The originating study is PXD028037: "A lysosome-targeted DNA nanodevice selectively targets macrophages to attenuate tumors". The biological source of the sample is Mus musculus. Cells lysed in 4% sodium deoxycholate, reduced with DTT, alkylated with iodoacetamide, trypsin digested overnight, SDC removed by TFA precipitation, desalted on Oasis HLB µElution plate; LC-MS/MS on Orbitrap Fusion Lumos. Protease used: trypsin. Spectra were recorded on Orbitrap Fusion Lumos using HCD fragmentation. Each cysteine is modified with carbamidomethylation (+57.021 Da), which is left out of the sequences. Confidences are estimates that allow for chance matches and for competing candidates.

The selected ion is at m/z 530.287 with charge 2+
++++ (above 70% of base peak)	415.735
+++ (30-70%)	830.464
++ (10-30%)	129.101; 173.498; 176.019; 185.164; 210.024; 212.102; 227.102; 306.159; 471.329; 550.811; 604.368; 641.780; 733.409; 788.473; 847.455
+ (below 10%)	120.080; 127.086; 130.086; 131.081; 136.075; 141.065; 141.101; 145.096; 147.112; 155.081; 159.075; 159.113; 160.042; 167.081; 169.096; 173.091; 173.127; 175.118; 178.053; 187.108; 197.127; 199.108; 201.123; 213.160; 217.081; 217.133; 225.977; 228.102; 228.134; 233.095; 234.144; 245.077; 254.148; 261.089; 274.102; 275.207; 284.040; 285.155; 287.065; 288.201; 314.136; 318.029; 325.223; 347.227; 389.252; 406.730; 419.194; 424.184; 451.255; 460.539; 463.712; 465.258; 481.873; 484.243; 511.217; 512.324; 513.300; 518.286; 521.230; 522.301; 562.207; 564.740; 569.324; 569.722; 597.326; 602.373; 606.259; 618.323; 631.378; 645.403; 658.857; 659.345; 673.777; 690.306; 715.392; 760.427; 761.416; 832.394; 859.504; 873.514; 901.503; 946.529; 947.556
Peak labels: 415.735 (y8++), 830.464 (y8), 604.368 (y6), 129.101 (y1-H2O), 212.102 (b3-H2O), 733.409 (y7), 147.112 (y1), 451.255 (y9++), 159.075 (b2), 234.144 (y2), 901.503 (y9), 484.243 (int. PESGL), 141.065 (b2-H2O), 406.730 (y8-H2O++), 347.227 (y3), 597.326 (int. PESGLL), 130.086 (y1-NH3), 131.081 (a2), 715.392 (y7-H2O), 274.102 (int. ESG), 314.136 (int. PES)
Leading candidate: ASAPESGLLSK, near certain
Elemental formula: C45H78N12O17 | Calculated monoisotopic mass: 1058.5608 Da | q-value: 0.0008
Probably mixed in: ATVSEGPSASVMPVKK [z=3] - 173.091 (b2), 275.207 (y2), 471.329 (y4), 602.373 (y5), 788.473 (y7), 859.504 (y8)